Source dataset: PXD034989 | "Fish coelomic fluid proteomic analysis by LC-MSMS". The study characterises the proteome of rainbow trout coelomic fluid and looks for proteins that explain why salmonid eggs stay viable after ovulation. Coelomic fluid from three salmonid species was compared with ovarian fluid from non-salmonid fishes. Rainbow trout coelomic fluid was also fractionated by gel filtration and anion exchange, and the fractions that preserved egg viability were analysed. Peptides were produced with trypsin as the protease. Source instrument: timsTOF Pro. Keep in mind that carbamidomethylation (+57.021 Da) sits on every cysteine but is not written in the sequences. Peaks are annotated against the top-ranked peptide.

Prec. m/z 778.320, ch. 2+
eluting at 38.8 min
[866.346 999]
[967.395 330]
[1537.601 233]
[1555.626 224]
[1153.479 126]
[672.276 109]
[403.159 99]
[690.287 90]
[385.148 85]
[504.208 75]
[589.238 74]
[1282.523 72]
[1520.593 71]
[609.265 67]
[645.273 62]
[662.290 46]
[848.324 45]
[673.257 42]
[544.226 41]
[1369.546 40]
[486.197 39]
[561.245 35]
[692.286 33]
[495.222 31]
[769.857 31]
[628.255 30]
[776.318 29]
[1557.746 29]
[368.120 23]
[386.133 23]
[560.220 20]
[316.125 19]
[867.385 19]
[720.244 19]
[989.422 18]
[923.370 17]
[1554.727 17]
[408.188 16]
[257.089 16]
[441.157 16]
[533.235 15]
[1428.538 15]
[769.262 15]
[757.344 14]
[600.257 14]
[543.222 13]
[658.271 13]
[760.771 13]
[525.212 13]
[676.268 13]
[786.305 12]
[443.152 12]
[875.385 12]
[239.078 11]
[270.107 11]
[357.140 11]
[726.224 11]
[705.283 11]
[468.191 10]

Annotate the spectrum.
316.125 is internal EW; 385.148 is y6++; 403.159 is b3; 408.188 is y3; 495.222 is y4; 504.208 is internal SEWT; 561.245 is a4; 589.238 is b4; 609.265 is y5; 662.290 is a5; 672.276 is b5-H2O; 676.268 is y11-H2O++; 690.287 is b5; 720.244 is internal PCNSCT; 866.346 is y7; 967.395 is y8; 1153.479 is y9; 1282.523 is y10; 1369.546 is y11; 1555.626 is p

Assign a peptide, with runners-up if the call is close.
WSEWTPCNSCTK
Confidence: 99%

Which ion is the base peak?
m/z 866.346 = y7; the last 7 residues (PCNSCTK), charge 1+.

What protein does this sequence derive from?
Complement component C9 (c9, P06682, Oncorhynchus mykiss), residues 24 to 35; number of other genes with the same peptide: 9.